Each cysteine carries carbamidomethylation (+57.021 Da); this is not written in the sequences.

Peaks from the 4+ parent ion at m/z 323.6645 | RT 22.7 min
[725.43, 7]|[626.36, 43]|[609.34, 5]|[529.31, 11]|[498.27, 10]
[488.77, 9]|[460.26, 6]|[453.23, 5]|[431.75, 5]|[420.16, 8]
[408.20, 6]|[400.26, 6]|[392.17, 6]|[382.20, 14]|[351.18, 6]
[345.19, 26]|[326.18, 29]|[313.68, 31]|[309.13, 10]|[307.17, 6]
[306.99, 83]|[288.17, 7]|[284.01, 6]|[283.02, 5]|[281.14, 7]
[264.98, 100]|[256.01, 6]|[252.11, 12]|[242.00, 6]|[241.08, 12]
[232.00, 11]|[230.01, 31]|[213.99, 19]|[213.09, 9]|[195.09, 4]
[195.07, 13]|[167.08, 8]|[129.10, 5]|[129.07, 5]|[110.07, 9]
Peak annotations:
400.26	y3 +RPK
529.31	y4 +E
626.36	y5 +P
313.68	y5 2+
725.43	y6 +V
431.75	y7 2+ +H
288.17	y7 3+
460.26	y8 2+ +G
307.17	y8 3+
488.77	y9 2+ +G
326.18	y9 3+
345.19	y10 3+ +G
129.10	y1-H2O
609.34	y5-NH3
241.08	b2-H2O
252.11	int GGH
309.13	int GGGH
351.18	int GGHV
110.07	immonium H
Top hit: EEGGGHVPERPK
Reliability: almost certain
Could also be: none found
Modified residues: none | Calculated monoisotopic mass: 1290.6317 Da | Error: -2.1 ppm | Intensity explained: 40% | Bond coverage: 8 of 11 | Taxon: Homo sapiens

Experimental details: Sample: Homo sapiens. Fragmented by HCD.